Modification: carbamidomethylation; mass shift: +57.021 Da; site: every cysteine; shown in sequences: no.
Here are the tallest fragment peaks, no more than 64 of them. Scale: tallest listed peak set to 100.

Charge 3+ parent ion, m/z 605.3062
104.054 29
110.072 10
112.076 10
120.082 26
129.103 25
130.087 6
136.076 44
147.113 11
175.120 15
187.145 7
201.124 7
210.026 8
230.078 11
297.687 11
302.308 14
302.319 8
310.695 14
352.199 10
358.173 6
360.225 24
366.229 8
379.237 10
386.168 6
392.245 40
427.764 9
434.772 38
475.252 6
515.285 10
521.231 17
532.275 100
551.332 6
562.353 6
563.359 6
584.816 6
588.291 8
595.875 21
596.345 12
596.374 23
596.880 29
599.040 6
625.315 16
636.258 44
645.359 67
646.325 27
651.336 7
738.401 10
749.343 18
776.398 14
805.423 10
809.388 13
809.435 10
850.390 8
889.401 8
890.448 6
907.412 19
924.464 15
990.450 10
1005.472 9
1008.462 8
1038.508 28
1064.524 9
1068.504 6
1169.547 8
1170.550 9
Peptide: LTHLCLADNMLGDGGVK, probability 99%
Formula: C76H128N22O25S2; Precursor error: +5.8 ppm; Explained intensity: 41%; Backbone bonds with an ion: 11 of 16; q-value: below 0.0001; Observed mass: 1812.897 Da; Residues the ladder does not order: L1-H3, L4-C5, G14-V16
Peak annotations: 532.28 is y6, 645.36 is y7, 104.05 is Imm-M, 1038.51 is b9, 129.10 is y1-H2O, 360.23 is y4, 625.32 is b5, 924.46 is b8, 776.40 is y8, 147.11 is y1, 230.08 is internal GDG, 738.40 is b6, 352.20 is b3, 110.07 is Imm-H, 809.44 is b7, 1005.47 is y10, 1170.55 is b10 isotope, 1169.55 is b10, 187.15 is a2, 475.25 is y5, 890.45 is y9, 130.09 is y1-NH3

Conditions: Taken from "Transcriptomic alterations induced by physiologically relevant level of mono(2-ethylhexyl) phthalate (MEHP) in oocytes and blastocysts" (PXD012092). Sample from Bos taurus. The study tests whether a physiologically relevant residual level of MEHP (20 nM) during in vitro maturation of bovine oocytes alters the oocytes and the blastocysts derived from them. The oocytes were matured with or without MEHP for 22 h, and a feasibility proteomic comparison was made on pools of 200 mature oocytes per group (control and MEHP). Conditions of this sample: material: in vitro matured oocytes (pool of 200). Protease used: trypsin. Instrument used: Q Exactive.